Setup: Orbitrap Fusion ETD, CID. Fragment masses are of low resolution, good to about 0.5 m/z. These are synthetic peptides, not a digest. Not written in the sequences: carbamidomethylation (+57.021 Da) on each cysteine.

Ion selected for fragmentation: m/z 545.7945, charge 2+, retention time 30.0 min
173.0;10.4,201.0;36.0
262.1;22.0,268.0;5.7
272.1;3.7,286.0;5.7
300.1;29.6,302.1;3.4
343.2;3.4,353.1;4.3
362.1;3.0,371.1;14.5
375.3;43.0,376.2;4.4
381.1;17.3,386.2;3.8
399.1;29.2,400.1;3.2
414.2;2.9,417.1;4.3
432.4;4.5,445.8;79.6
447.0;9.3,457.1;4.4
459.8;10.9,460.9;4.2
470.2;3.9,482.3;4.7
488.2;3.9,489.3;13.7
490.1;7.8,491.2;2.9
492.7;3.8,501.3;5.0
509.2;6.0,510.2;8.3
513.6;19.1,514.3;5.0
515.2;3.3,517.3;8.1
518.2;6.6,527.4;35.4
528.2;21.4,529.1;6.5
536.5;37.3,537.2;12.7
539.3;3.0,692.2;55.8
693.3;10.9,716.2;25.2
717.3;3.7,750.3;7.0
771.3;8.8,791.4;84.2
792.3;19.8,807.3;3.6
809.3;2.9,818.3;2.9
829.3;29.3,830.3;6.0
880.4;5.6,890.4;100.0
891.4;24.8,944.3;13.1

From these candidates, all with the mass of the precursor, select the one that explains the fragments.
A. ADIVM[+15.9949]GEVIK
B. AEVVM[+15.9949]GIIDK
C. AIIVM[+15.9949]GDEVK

Choice B, AEVVM[+15.9949]GIIDK. Counting the matched b and y ions gives 7 for A, 14 for B and 5 for C.

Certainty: 0.99
What each peak is:
y8	890.4
y7	791.4
y8^2	445.8
y6	692.2
y3	375.3
precursor-H2O^2	536.5
b2	201.0
b3	300.1
b8	829.3
b4	399.1
b7	716.2
y8 M+1	891.4
y2	262.1
b5-H2O or y5-NH3	528.2
y7 M+1	792.3
b4-H2O	381.1
a4	371.1
b9	944.3
y6 M+1	693.3
a2	173.0
y9^2	510.2
b8 M+1	830.3
y3 M+1	376.2
y4-H2O	470.2
y4	488.2
b7 M+1	717.3
a3	272.1
b4 M+1	400.1